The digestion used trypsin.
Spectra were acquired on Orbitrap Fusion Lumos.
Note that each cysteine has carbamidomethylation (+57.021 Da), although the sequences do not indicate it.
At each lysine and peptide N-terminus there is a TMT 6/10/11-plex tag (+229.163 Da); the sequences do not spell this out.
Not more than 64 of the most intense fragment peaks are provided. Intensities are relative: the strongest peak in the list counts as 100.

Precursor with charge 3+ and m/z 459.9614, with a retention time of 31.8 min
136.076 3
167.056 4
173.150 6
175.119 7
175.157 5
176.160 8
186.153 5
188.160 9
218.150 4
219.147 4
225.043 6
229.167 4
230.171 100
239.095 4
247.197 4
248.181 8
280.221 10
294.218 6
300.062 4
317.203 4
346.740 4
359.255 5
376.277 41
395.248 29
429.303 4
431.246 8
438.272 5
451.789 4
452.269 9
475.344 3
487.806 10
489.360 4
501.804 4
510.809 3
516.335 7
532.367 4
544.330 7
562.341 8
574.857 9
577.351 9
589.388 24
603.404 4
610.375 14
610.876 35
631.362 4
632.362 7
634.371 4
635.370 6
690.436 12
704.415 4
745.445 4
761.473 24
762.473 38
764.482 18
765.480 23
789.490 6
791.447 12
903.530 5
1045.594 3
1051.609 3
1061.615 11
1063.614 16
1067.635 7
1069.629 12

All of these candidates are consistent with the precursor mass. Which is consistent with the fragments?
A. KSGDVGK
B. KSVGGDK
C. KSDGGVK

C = KSDGGVK.

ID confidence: 99%
Fragment annotation:
y1+ 376.277
y2+ 475.344
y3+ 532.367
y4+ 589.388
y5+ 704.415
y6+ 791.447
b1++ 294.218
b3+ 789.490
b3++ 395.248
b5+ 903.530
b5++ 452.269
b6++ 501.804
tag ion 230.171